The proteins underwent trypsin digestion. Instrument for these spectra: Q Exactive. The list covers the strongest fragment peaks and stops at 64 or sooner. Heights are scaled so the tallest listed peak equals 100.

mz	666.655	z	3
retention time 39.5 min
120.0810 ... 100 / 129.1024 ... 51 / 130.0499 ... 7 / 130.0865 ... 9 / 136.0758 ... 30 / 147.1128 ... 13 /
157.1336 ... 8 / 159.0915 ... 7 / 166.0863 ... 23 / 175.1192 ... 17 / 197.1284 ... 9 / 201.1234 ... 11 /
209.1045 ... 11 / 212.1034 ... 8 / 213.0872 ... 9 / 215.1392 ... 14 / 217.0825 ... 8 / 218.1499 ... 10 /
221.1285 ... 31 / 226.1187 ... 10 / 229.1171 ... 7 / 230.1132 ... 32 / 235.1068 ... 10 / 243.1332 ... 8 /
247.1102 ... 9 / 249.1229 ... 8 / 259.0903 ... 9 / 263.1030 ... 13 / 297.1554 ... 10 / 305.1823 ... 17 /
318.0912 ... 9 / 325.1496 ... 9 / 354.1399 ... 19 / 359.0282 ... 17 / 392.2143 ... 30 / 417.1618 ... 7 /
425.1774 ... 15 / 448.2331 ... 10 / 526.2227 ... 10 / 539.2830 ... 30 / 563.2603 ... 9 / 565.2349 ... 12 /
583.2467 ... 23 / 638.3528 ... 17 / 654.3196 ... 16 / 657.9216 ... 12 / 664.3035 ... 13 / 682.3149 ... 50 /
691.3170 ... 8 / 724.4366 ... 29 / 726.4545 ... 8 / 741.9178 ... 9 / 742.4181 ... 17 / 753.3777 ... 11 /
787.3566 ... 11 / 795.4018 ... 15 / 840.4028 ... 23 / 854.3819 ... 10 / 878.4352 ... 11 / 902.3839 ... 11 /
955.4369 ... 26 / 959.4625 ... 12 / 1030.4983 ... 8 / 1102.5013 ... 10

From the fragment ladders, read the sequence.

Precursor m/z = 666.655, charge = 3+, neutral mass = 1996.943 Da.

y ions read from the C-terminal end; the starting point is water plus a proton (19.018):
y1 147.1128: +128.0950 = K
y2 218.1499: +71.0371 = A
y3 305.1823: +87.0324 = S
y4 392.2143: +87.0320 = S
y5 539.2830: +147.0687 = F
y6 638.3528: +99.0698 = V
y7 753.3777: +115.0249 = D
y8 840.4028: +87.0251 = S
y9 955.4369: +115.0341 = D
y10 1102.5013: +147.0644 = F
Beyond the last y ion, up to the whole peptide (MH+): 895.45 = residues not identified by this step

Series: b; read from: N-terminus; start: a proton (1.007):
b2 217.0825: +216.0752 = a gap consistent with C + L/I, or D + T, or E + S
b3 354.1399: +137.0574 = H
b4 425.1774: +71.0375 = A
b5 526.2227: +101.0453 = T
b6 583.2467: +57.0240 = G
b7 682.3149: +99.0682 = V
b8 795.4018: +113.0869 = L/I

Joining the ladders at b 795.4018 and y 1102.5013: 101.05 = T

The steps fix [216.0752]HATGVLTFDSDVFSSAK, where a mass stands for residues that they leave open. I and L are not distinguished.

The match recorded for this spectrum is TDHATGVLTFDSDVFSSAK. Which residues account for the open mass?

216.0752 = TD (calculated 216.075)
Calculated mass 1996.938 Da; observed 1996.943 Da.

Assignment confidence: 99%
Peak annotations: 147.11 y1, 218.15 y2, 305.18 y3, 392.21 y4, 539.28 y5, 638.35 y6, 753.38 y7, 840.40 y8, 955.44 y9, 1102.50 y10, 217.08 b2, 354.14 b3, 425.18 b4, 526.22 b5, 583.25 b6, 682.31 b7, 795.40 b8, 129.10 y1-H2O, 130.09 y1-NH3, 201.12 y2-NH3, 565.23 b6-H2O, 664.30 b7-H2O, 878.44 b9-H2O, 654.32 a7, 197.13 internal LT-H2O, 209.10 internal HA, 212.10 internal ATG-H2O, 215.14 internal LT, 221.13 internal TF-CO, 230.11 internal ATG, 235.11 internal FS, 249.12 internal TF, 263.10 internal FD, 318.09 internal DSD, 417.16 internal DSDV, 120.08 imm(F)